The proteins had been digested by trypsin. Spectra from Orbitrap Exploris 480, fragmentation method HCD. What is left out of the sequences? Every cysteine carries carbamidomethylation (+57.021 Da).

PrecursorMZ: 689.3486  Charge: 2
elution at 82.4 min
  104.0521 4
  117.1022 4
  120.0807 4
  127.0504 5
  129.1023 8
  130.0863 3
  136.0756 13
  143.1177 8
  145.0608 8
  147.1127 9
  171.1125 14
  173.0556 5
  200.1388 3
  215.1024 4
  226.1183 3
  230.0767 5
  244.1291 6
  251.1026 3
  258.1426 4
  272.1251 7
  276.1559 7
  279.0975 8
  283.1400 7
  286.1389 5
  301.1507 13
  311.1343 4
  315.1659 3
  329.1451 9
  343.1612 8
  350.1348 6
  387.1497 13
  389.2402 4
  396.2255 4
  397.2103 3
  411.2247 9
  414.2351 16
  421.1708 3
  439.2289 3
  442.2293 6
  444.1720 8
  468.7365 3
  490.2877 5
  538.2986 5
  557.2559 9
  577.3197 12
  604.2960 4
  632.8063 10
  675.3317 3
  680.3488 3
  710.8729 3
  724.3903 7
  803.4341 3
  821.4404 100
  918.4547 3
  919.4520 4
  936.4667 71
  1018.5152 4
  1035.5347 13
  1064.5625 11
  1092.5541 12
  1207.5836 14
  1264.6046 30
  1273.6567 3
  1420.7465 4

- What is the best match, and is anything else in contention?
  LGN(+0.98)GVDPFSTIEK
Estimated probability: 0.99
Competing matches: none

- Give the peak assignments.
  147.11: y1 +K; 276.16: y2 +E; 389.24: y3 +I; 490.29: y4 +T; 577.32: y5 +S; 724.39: y6 +F; 821.44: y7 +P; 411.22: y7^2; 936.47: y8 +D; 468.74: y8^2; 1035.53: y9 +V; 1092.55: y10 +G; 1207.58: y11 +N(+0.98); 604.30: y11^2; 1264.60: y12 +G; 632.81: y12^2; 171.11: b2 +LG; 286.14: b3 +N(+0.98); 343.16: b4 +G; 442.23: b5 +V; 557.26: b6 +D; 129.10: y1-18; 130.09: y1-17; 803.43: y7-18; 918.45: y8-18; 1018.52: y9-17; 143.12: a2; 258.14: a3; 315.17: a4; 414.24: a5; 680.35: precursor-18^2; 145.06: GN(+0.98)-28 internal; 173.06: GN(+0.98) internal; 215.10: VD internal; 230.08: GN(+0.98)G internal; 272.13: N(+0.98)GV internal; 329.15: GN(+0.98)GV internal; 387.15: N(+0.98)GVD internal; 675.33: PFSTIE internal; 120.08: F immonium; 919.45: y8-18 13C

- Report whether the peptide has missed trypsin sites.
  No, none.

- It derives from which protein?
  Isoleucine--tRNA ligase (ileS, A0A6N2TT18, Bacteroides intestinalis), residues 694 to 706.

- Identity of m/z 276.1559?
  The annotation at m/z 276.1559 is y2, which stands for the last 2 residues (EK), charge 1+.

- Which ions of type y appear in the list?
  y1, y2, y3, y4, y5, y6, y7, y8, y9, y10, y11 and y12.